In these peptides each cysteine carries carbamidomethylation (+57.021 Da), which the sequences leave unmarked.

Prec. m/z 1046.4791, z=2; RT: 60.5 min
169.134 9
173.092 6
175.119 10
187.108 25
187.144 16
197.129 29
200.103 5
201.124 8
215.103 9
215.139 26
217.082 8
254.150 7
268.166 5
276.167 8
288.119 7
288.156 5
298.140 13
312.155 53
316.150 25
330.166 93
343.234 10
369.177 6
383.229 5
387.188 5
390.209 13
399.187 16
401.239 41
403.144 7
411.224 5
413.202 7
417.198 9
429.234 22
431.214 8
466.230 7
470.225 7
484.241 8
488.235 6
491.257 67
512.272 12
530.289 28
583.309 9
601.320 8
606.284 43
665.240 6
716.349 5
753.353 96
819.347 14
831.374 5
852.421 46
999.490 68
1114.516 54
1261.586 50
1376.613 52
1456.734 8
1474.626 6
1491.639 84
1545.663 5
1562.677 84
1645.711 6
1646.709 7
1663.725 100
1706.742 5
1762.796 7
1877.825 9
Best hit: LTDVTADDFDFVFDTNTR
Confidence: very high
Formula: C92H134N22O34 | Calculated monoisotopic mass: 2090.9433 Da | Precursor mass error: +0.2 ppm | Explained intensity: 88% | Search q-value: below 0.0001 | Protein's organism: Cupriavidus necator | Neutral mass: 2090.944 Da | Residues whose order the peaks leave open: L1-T2
Annotation: 1663.725 -> y14, 753.353 -> y6, 330.166 -> b3, 1491.639 -> y12, 1562.677 -> y13, 999.490 -> y8, 491.257 -> y4, 1114.516 -> y9, 312.155 -> b3-H2O, 1376.613 -> y11, 1261.586 -> y10, 852.421 -> y7, 606.284 -> y5, 401.239 -> a4, 197.129 -> b2-H2O, 215.139 -> b2, 187.108 -> int DV-CO, 316.150 -> int TDV, 429.234 -> b4, 187.144 -> a2, 390.209 -> y3, 298.140 -> int TDV-H2O, 512.272 -> b5-H2O, 175.119 -> y1, 583.309 -> b6-H2O, 215.103 -> int DV, 417.198 -> int TDVT, 1877.825 -> y16, 217.082 -> int TD, 276.167 -> y2, 201.124 -> int VT, 601.320 -> b6, 1762.796 -> y15, 403.144 -> int TADD, 1646.709 -> y14-NH3, 288.119 -> int TAD, 173.092 -> int TA, 1645.711 -> y14-H2O, 1474.626 -> y12-NH3, 1545.663 -> y13-NH3, 387.188 -> int DVTA, 716.349 -> b7, 411.224 -> b4-H2O, 831.374 -> b8

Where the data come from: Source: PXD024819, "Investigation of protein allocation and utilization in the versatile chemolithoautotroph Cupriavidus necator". The biological material was derived from Cupriavidus necator H16. Conditions of this sample: strain: H16 (DSM 428); genome: GCA_000009285.2; material: whole cells; setting: chemostat steady state; medium: minimal medium, ammonium limitation (fructose carbon source); dilution rate: 0.25 per hour. The digest was prepared with trypsin. Precursors were fragmented using HCD; instrument: Q Exactive HF.